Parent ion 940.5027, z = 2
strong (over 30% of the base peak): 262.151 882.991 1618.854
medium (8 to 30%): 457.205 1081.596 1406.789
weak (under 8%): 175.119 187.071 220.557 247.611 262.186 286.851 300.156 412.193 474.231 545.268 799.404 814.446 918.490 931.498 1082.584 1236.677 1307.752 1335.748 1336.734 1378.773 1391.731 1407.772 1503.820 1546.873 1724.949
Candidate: DALATGNRPAVGIVAPDSR
Reliability: 0.99
Theoretical neutral mass: 1878.9912 Da
Precursor error: -0.2 ppm
Observed mass: 1878.991 Da
Specificity: one end was not made by the enzyme
Residues whose order the peaks leave open: A4-R8, P9-V11, G12-I13
Peak assignments:
mz,ion
175.119,y1
262.151,y2
474.231,y4
545.268,y5
814.446,y8
1081.596,y11
882.991,y18 2+
187.071,b2
300.156,b3
799.404,b8
1236.677,b13
1335.748,b14
1406.789,b15
1503.820,b16
1618.854,b17
457.205,y4-NH3
1391.731,y14-NH3
1378.773,a15
931.498,prec-H2O 2+

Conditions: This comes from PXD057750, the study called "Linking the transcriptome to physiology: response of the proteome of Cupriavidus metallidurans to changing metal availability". Origin (species): Cupriavidus metallidurans CH34. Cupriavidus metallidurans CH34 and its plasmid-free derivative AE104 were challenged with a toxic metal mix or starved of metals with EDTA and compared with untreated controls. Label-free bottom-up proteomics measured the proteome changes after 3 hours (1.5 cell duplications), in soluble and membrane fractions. Experimental condition: medium: Tris-buffered mineral salt medium with sodium gluconate. Peptides were generated by digestion with trypsin. Acquisition: HCD on Orbitrap Exploris 480.